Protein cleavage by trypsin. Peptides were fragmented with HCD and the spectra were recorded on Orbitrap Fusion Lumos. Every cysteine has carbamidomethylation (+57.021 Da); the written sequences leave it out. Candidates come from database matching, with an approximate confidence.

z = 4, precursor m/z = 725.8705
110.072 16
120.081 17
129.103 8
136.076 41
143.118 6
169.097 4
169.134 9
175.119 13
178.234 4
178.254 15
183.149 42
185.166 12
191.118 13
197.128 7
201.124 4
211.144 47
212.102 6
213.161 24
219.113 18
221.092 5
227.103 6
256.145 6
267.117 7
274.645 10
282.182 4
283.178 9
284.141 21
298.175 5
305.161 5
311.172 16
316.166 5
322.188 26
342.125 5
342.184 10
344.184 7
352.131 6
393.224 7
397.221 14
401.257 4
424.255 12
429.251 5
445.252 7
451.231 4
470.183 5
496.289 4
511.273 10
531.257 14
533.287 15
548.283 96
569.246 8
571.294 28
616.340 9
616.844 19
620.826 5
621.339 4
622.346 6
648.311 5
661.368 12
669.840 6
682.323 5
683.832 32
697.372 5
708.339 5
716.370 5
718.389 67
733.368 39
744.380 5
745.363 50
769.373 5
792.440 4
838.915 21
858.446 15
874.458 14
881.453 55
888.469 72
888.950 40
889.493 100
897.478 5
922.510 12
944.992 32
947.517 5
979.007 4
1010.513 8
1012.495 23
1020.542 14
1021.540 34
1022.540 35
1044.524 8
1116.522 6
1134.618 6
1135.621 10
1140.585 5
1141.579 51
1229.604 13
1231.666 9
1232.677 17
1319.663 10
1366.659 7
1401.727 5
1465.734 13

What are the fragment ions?
175.12 (y1 +R) | 322.19 (y2 +F) | 451.23 (y3 +E) | 548.28 (y4 +P) | 274.65 (y4++) | 661.37 (y5 +I) | 718.39 (y6 +G) | 881.45 (y7 +Y) | 1012.50 (y8 +M) | 342.13 (b3 +M(+15.99)GH) | 470.18 (b4 +Q) | 569.25 (b5 +V) | 769.37 (b7 +TV) | 1116.52 (b10 +FEA) | 1229.60 (b11 +L) | 1366.66 (b12 +H) | 683.83 (b12++) | 1465.73 (b13 +V) | 733.37 (b13++) | 838.92 (b16++ +PGG) | 944.99 (b18++ +VL) | 1010.51 (b19++ +M) | 305.16 (y2-NH3) | 531.26 (y4-NH3) | 1401.73 (b13-CH4SO) | 212.10 (int(PGG)) | 311.17 (int(VPGG)) | 352.13 (int(MYG)) | 424.26 (int(PGGVL)) | 110.07 (immonium H) | 120.08 (immonium F) | 136.08 (immonium Y)

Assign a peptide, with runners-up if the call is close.
M(+15.99)GHQVTVFEALHVPGGVLMYGIPEFR
Assignment confidence: 98%
Competing matches: nothing close
Probable co-eluting peptide: FAPIMPAVIDFAR (2+), giving 219.11 (b2) | 316.17 (b3) | 393.22 (y3) | 429.25 (b4) | 621.34 (y5)